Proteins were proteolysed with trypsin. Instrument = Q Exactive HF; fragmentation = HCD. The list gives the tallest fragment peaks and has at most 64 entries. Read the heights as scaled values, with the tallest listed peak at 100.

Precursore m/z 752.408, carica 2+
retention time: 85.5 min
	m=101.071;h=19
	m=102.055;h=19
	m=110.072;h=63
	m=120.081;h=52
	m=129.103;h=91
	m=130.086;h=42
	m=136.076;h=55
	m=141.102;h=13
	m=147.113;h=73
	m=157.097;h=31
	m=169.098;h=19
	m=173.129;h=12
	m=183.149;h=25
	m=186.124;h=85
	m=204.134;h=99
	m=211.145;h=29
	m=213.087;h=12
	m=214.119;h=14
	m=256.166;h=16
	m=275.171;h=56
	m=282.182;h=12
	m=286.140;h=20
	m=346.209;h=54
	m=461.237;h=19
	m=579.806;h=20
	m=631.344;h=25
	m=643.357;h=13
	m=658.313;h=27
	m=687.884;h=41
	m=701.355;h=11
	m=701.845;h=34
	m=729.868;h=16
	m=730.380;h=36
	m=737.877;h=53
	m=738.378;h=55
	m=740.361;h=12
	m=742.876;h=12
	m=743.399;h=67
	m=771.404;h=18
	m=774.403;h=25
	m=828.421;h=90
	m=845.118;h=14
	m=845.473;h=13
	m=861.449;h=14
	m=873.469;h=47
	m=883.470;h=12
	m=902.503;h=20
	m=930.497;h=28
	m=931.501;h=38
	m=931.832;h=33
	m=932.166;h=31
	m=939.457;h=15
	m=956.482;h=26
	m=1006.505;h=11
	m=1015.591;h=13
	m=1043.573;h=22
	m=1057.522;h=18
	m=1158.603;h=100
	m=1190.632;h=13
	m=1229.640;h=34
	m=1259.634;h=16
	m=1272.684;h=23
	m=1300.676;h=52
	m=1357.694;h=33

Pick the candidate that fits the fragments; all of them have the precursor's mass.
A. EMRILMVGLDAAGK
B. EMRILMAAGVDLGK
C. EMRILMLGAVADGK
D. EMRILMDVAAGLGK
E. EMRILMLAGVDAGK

Best fit: A
Matched fragment ions of the b and y series: 18 for A, 8 for B, 8 for C, 8 for D and 10 for E.

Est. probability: 99%
Fragment ions: 1158.60 [b10] | 204.13 [y2] | 129.10 [y1-18] | 186.12 [y2-18] | 147.11 [y1] | 743.40 [parent-18^2+] | 275.17 [y3] | 346.21 [y4] | 1300.68 [b12] | 873.47 [b7] | 130.09 [y1-17] | 687.88 [y13^2+] | 1229.64 [b11] | 1357.69 [b13] | 157.10 [int VG] | 930.50 [b8] | 631.34 [y7] | 774.40 [b6] | 1272.68 [a12] | 1043.57 [b9] | 579.81 [b10^2+] | 286.14 [int GLD] | 461.24 [y5] | 102.06 [a1] | 861.45 [y9] | 845.47 [a7] | 643.36 [b5]